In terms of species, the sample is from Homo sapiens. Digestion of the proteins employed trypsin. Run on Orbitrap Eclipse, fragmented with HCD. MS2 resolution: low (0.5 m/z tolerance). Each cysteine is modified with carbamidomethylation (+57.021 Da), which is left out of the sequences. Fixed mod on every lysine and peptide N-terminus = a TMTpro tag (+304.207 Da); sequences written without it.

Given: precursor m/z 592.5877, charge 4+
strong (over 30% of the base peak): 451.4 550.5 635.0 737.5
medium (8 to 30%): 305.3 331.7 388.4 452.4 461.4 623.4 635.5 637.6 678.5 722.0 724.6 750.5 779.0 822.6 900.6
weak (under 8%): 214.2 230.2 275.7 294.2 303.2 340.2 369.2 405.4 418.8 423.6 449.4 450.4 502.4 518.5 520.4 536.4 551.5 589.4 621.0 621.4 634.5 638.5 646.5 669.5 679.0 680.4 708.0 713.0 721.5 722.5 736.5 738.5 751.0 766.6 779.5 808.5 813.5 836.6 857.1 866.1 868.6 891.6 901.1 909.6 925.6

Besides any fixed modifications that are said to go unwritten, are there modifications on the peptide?
The answer is no.

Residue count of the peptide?
Peptide length = 17 residues.

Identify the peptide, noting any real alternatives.
1) GSSSGGVKSSGGSSSVK	99%

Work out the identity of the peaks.
b2 (449.4), y1 (451.4), y1 M+1 (452.4), b3 (536.4), y2 (550.5), y2 M+1 (551.5), b4 (623.4), b8^2 (635.0), y3 (637.6), y3 M+1 (638.5), b9^2 (678.5), b5 (680.4), b10^2 (722.0), y4 (724.6), b6 (737.5), b6 M+1 (738.5), b11^2 (750.5), y10^2 (766.6), b12^2 (779.0), b13^2 (822.6), b7 (836.6), b14^2 (866.1), y6 (868.6), b15-H2O^2 (900.6), b15^2 (909.6), y7 (925.6)

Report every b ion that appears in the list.
b2, b3, b4, b5, b6, b7, b8, b9, b10, b11, b12, b13, b14 and b15.

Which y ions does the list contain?
y1, y2, y3, y4, y6, y7 and y10.

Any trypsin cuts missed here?
Yes, 1: after K8.